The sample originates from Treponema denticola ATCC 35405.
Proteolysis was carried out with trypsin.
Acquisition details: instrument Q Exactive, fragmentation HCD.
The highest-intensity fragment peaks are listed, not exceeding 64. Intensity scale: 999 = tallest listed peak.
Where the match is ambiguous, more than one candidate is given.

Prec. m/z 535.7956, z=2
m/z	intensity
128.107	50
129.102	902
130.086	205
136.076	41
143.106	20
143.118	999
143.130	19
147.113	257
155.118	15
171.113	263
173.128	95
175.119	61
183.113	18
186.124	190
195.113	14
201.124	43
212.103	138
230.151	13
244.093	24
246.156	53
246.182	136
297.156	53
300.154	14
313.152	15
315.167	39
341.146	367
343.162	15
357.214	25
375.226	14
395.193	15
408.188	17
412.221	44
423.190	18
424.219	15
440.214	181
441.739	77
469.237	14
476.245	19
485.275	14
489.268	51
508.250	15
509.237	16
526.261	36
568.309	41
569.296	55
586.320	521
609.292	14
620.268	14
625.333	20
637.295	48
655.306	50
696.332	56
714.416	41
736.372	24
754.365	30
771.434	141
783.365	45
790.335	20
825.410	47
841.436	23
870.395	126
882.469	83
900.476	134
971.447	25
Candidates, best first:
  GLEGKPNEVK: very strong, 99%
Modified residues: none
Precursor mass error: -0.1 ppm
Share of listed intensity explained: 82%
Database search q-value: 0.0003
Species: Treponema denticola
Neutral mass: 1069.577 Da
Residues whose order the peaks leave open: G1-L2
Labelled peaks: 147.11 = y1, 246.18 = y2, 375.23 = y3, 489.27 = y4, 586.32 = y5, 714.42 = y6, 771.43 = y7, 900.48 = y8, 171.11 = b2, 300.15 = b3, 485.28 = b5, 825.41 = b8, 129.10 = y1-H2O, 130.09 = y1-NH3, 357.21 = y3-H2O, 568.31 = y5-H2O, 569.30 = y5-NH3, 882.47 = y8-H2O, 441.74 = y8-H2O++, 143.12 = a2, 186.12 = GK internal, 212.10 = PN internal, 244.09 = NE internal, 297.16 = EGK-H2O internal, 315.17 = EGK internal, 341.15 = PNE internal, 343.16 = NEV internal, 412.22 = EGKP internal, 440.21 = PNEV internal, 469.24 = KPNE internal